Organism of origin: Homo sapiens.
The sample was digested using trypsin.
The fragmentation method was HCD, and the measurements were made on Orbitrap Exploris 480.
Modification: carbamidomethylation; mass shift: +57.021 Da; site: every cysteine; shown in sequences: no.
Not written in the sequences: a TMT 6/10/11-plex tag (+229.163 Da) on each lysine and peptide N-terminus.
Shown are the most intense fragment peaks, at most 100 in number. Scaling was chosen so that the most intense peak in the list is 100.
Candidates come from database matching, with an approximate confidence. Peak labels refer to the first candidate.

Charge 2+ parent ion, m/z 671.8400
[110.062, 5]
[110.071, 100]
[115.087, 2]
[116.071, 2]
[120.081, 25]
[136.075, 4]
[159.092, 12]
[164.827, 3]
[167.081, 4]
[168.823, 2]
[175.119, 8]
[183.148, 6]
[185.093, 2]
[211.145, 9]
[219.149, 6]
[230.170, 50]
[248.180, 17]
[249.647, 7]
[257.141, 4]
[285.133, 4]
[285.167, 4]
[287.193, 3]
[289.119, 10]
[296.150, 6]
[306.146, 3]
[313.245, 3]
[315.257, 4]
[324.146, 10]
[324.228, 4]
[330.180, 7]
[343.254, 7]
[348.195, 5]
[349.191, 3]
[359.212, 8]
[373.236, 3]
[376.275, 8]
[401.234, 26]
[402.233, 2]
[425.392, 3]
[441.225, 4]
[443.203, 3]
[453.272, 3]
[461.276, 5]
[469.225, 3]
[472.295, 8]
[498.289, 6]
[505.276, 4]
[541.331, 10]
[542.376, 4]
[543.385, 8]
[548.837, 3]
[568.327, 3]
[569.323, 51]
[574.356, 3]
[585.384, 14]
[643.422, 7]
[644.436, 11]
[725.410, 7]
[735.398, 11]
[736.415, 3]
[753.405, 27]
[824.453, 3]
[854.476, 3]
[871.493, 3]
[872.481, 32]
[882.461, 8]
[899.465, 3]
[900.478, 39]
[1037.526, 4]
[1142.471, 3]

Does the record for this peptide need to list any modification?
Modifications to report: none.

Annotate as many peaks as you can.
110.071 Imm-H, 120.081 Imm-F, 159.092 Imm-W, 167.081 PS-H2O internal, 185.093 PS internal, 230.170 intact tag, 257.141 FH-CO internal, 285.133 FH internal, 287.193 b(1), 296.150 HW-CO internal, 306.146 y(2), 324.146 HW internal, 373.236 a(2), 401.234 b(2), 443.203 y(3), 498.289 b(3), 541.331 a(4), 569.323 b(4), 725.410 a(6), 735.398 b(6)-H2O, 753.405 b(6), 872.481 a(7), 882.461 b(7)-H2O, 900.478 b(7), 1037.526 b(8)

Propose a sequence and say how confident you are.
1. GNPAPSFHWT - confident, 99%

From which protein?
Neurofascin (NFASC, O94856), residues 67 to 76.

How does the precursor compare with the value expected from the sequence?
Using the theoretical m/z of 671.8407, one obtains an error of -1.1 ppm.